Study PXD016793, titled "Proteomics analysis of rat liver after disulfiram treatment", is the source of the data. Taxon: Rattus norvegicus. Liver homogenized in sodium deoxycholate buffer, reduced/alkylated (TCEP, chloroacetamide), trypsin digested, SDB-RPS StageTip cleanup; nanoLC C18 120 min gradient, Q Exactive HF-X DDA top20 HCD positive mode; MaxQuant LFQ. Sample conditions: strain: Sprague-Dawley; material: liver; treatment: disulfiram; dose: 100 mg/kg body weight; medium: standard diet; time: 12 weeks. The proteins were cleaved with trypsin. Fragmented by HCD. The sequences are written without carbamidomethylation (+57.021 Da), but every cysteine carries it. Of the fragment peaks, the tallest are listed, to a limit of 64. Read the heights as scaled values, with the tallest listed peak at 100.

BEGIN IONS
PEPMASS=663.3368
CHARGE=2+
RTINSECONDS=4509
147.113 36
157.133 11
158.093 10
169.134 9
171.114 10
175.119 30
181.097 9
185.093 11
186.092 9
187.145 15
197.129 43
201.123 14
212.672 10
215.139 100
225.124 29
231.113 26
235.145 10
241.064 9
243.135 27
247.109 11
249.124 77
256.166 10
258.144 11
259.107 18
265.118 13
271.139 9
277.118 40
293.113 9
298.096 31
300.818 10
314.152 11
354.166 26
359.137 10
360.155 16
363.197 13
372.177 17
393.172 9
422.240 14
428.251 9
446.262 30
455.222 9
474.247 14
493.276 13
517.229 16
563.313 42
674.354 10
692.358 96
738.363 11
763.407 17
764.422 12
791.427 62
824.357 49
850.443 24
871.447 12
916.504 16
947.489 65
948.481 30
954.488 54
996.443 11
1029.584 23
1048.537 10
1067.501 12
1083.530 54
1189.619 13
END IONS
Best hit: EIEYVETVTSR (confidence 0.90)
Modified residues: none
Chemical formula: C57H92N14O22
Monoisotopic mass: 1324.6511 Da
Precursor mass error: +6.0 ppm
Explained intensity: 39%
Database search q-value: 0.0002
From protein: BAR/IMD domain-containing adapter protein 2-like 1 (Baiap2l1, Q3KR97)
Species: Rattus norvegicus
Residues the ladder does not order: E1-I2, T7-V8, T9-S10
Annotation: y1 at 175.119 | y3 at 363.197 | y5 at 563.313 | y6 at 692.358 | y7 at 791.427 | y8 at 954.488 | y9 at 1083.530 | b2 at 243.135 | b3 at 372.177 | y1-NH3 at 158.093 | y6-H2O at 674.354 | b2-H2O at 225.124 | b3-H2O at 354.166 | b4-H2O at 517.229 | a2 at 215.139